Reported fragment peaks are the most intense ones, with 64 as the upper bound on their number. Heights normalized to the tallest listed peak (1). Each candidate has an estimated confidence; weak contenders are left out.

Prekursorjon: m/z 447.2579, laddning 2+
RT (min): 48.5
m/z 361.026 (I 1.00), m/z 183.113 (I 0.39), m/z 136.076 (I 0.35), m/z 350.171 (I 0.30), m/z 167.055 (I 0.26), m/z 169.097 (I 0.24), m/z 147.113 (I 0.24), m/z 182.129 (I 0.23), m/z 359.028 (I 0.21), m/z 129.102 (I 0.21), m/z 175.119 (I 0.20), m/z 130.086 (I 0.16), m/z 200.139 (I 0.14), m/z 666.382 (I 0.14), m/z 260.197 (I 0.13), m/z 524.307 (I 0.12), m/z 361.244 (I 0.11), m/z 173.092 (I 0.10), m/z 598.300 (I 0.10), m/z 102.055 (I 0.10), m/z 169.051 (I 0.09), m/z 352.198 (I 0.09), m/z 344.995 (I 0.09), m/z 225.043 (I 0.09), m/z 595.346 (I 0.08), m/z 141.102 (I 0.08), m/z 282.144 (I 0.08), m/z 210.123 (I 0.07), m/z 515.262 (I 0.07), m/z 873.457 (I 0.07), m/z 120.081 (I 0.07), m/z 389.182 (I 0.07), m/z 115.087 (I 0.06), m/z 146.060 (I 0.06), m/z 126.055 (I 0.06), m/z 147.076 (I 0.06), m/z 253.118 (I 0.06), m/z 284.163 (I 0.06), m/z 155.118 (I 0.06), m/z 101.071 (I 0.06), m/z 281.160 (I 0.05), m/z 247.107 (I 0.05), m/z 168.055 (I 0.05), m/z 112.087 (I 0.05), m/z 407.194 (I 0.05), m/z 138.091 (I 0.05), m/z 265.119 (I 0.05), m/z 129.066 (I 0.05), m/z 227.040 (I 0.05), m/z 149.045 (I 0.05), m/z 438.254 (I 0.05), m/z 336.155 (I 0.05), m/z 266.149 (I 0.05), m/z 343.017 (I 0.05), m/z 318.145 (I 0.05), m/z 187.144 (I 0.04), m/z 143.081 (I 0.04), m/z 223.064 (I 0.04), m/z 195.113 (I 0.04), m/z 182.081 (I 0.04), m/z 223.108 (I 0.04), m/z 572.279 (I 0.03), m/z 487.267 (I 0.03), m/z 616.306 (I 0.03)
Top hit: QVAAYTLK - very strong
PTMs: none; Chemical formula: C41H68N10O12; Theoretical neutral mass: 892.5018 Da; Error: -0.6 ppm; Matched intensity: 32%; Backbone bonds with an ion: 6 of 7; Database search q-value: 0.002; Neutral mass: 892.501 Da; Specificity: one end was not made by the enzyme; Residues the ladder does not order: Q1-V2
Ions assigned: {"a1": 101.07, "y1-H2O": 129.10, "y1-NH3": 130.09, "Y immonium": 136.08, "y1": 147.11, "a2": 200.14, "b2-H2O": 210.12, "y2": 260.20, "b3-H2O": 281.16, "b3-NH3": 282.14, "int(AYT-H2O)": 318.15, "int(AYT)": 336.16, "b4-H2O": 352.20, "y3": 361.24, "int(AAYT)": 407.19, "p-H2O²⁺": 438.25, "b5-H2O": 515.26, "y4": 524.31, "y5": 595.35, "b6-H2O": 616.31, "y6": 666.38}

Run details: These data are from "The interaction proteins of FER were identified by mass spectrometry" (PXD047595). Derived from Arabidopsis thaliana. The proteins underwent trypsin digestion. Tandem mass spectra were obtained on Q Exactive Plus by means of HCD fragmentation.